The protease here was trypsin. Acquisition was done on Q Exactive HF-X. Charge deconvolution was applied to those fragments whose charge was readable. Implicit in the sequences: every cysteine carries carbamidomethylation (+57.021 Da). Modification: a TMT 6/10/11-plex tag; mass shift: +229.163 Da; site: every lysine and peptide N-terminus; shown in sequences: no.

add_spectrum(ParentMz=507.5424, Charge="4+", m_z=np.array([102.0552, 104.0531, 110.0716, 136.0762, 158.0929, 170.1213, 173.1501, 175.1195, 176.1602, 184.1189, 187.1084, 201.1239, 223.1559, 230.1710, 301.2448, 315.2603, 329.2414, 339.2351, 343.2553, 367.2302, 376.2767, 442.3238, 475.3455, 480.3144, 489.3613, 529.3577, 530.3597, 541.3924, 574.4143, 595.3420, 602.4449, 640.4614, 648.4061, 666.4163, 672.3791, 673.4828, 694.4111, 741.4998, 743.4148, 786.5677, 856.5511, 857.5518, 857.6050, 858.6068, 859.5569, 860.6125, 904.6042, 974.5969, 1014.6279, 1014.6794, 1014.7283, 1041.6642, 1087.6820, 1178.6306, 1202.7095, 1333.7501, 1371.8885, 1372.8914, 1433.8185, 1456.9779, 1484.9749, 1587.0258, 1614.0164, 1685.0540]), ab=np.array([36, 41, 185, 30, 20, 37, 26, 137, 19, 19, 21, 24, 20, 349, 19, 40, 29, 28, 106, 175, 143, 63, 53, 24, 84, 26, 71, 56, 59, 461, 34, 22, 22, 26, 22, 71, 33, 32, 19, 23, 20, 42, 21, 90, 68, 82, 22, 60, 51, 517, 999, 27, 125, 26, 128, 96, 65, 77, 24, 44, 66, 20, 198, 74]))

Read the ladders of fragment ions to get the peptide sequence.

Precursor m/z 507.5424, charge 4+, neutral mass 2026.140 Da.

In the y series, reading runs from the C-terminus and begins at water plus a proton (19.018):
y1 175.1195: +156.1017 = R
y? 974.5969: +799.4774 = a gap (residues unknown)
y? 1087.6820: +113.0851 = L/I
y? 1202.7095: +115.0275 = D
y? 1333.7501: +131.0406 = M
Delta (MH+ - last y): 693.40 = a gap (residues unknown)

With a proton (1.007) as the starting point, the b ladder from the N-terminus reads:
b1 367.2302: +366.2229 = H with the terminal +229.16
b2 480.3144: +113.0842 = L/I
b3 595.3420: +115.0276 = D
b4 694.4111: +99.0691 = V

What the steps support is HLDVMDL<gap 799.4774>R; they leave the rest open. Read L as L or I.

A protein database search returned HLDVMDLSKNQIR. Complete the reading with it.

799.4774 = SK(tmt)NQI (calculated 799.475)
Its calculated mass is 2026.140 Da, and the precursor gives 2026.140.

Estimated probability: 0.99
Labelled peaks:
y1 175.12
y6 974.60
y7 1087.68
y8 1202.71
y9 1333.75
b1 367.23
b1++ 184.12
b2 480.31
b3 595.34
b4 694.41
y1-NH3 158.09
a1 339.24
a4 666.42
Imm-M 104.05
Imm-H 110.07
intact tag 230.17